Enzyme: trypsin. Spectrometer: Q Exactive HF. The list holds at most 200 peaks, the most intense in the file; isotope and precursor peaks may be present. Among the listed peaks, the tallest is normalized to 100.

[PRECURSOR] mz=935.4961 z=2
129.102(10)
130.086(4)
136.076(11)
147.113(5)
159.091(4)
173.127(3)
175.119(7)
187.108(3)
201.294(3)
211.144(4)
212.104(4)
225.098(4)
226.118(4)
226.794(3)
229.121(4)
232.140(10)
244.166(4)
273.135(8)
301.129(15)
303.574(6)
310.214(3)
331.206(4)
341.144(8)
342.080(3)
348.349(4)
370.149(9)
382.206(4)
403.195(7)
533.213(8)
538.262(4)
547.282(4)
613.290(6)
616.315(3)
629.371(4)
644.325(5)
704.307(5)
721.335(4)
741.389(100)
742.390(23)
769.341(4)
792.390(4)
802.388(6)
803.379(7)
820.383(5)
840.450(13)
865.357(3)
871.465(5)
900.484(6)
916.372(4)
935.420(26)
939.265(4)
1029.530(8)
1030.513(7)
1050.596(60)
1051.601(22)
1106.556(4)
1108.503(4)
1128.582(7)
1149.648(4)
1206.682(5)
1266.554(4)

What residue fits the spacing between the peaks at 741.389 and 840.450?
Gap 99.061: valine (V), residue mass 99.068.

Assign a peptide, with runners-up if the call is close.
NWSYLGVPIVPPSQQGK (secure, 99%)

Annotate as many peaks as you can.
y1-18: 129.102
y1-17: 130.086
immonium Y: 136.076
y1: 147.113
immonium W: 159.091
y2-17: 187.108
int PI: 211.144
a2: 273.135
b2: 301.129
int VPI: 310.214
b3-18: 370.149
b4-18: 533.213
int PPSQQ: 538.262
y5: 547.282
y6: 644.325
b6-17: 704.307
b6: 721.335
y7: 741.389
y7 isotope: 742.390
b7-18: 802.388
b7-17: 803.379
b7: 820.383
y8: 840.450
y10: 1050.596
y10 isotope: 1051.601
y11: 1149.648
y12: 1206.682

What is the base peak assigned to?
Peak at m/z 741.389, assigned y7: the last 7 residues (PPSQQGK), charge 1+.

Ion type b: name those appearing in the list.
b2, b6 and b7.